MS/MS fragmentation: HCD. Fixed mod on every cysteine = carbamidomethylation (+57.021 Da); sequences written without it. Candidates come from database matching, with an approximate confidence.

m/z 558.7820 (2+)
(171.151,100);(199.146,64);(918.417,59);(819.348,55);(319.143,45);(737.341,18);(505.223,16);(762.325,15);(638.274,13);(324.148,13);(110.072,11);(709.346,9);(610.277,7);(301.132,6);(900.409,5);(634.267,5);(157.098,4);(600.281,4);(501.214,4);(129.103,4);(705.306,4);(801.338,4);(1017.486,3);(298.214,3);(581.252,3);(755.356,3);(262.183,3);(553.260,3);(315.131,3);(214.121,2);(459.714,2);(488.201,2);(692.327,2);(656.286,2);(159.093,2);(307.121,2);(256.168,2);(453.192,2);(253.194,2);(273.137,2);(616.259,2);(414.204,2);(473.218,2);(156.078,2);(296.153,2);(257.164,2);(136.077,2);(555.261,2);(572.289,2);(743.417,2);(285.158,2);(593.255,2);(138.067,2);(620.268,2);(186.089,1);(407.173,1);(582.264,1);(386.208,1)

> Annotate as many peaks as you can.
110.072 = immonium H, 129.103 = internal VG-28, 136.077 = immonium Y, 157.098 = internal VG, 159.093 = immonium W, 171.151 = a2, 186.089 = internal GGA, 199.146 = b2, 214.121 = internal VGG, 256.168 = internal VVG, 285.158 = internal VGGA, 296.153 = internal WH-28, 298.214 = b3, 301.132 = y2-18, 315.131 = internal GGAE, 319.143 = y2, 324.148 = internal WH, 453.192 = internal EWH, 459.714 = y8^2, 505.223 = y3, 616.259 = y4-18, 634.267 = y4, 705.306 = y5, 762.325 = y6, 801.338 = y7-18, 819.348 = y7, 900.409 = y8-18, 918.417 = y8, 1017.486 = y9

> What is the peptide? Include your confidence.
VVVGGAEWHY (prob. 0.99)